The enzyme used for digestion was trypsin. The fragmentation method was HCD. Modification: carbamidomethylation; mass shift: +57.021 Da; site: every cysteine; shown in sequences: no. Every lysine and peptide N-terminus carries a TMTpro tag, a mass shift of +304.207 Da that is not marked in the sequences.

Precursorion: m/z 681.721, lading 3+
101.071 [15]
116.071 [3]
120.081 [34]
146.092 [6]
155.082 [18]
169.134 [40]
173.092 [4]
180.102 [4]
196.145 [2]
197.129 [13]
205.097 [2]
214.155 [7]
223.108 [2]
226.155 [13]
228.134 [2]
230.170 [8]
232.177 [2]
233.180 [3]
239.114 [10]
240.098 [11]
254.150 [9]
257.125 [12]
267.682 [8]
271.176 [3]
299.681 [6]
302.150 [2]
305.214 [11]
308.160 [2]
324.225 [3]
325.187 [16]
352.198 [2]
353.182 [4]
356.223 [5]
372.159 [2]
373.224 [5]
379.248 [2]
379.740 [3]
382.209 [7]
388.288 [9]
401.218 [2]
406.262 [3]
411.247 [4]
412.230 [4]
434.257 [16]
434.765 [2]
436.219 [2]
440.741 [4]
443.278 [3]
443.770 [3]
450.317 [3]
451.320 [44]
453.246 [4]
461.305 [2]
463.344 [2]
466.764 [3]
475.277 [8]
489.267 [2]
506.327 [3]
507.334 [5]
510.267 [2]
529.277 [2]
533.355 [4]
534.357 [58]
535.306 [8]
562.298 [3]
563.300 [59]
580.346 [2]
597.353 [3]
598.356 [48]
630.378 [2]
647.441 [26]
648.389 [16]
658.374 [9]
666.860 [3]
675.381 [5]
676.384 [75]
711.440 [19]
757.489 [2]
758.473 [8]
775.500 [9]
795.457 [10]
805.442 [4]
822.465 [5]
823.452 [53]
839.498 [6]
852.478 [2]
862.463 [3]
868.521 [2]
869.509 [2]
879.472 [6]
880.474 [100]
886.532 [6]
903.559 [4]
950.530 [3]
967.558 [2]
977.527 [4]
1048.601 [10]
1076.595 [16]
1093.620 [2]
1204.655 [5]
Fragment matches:
- imm. Q, 101.071
- imm. F, 120.081
- int. GP, 155.082
- int. PV-28, 169.134
- int. PV, 197.129
- int. FG, 205.097
- int. VQ, 228.134
- int. GPV, 254.150
- int. QQ, 257.125
- y2-64^2+, 267.682
- y2^2+, 299.681
- int. FGP, 302.150
- cleaved tag, 305.214
- y3-64^2+, 324.225
- int. PVQ, 325.187
- y3^2+, 356.223
- int. GPVQ, 382.209
- int. FGPV, 401.218
- a1, 406.262
- b1, 434.257
- y1, 451.320
- int. PVQQ, 453.246
- y2-64, 534.357
- a2, 535.306
- b2, 563.300
- y2-18, 580.346
- y2, 598.356
- y3-64, 647.441
- a3, 648.389
- b3-18, 658.374
- b3, 676.384
- y3, 711.440
- y4-64, 775.500
- a4, 795.457
- y4-17, 822.465
- b4, 823.452
- y4, 839.498
- a5, 852.478
- b5-18, 862.463
- b5, 880.474
- y5-64, 903.559
- y5-17, 950.530
- y5, 967.558
- b6, 977.527
- a7, 1048.601
- b7, 1076.595
- b8, 1204.655
Likeliest peptide: EEIFGPVQQIM[Oxidation]K
Chance of being right: 99%
Modifications: oxidation on M11; Matched intensity: 79%; Bond coverage: 11 of 11; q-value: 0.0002; Taxon: Homo sapiens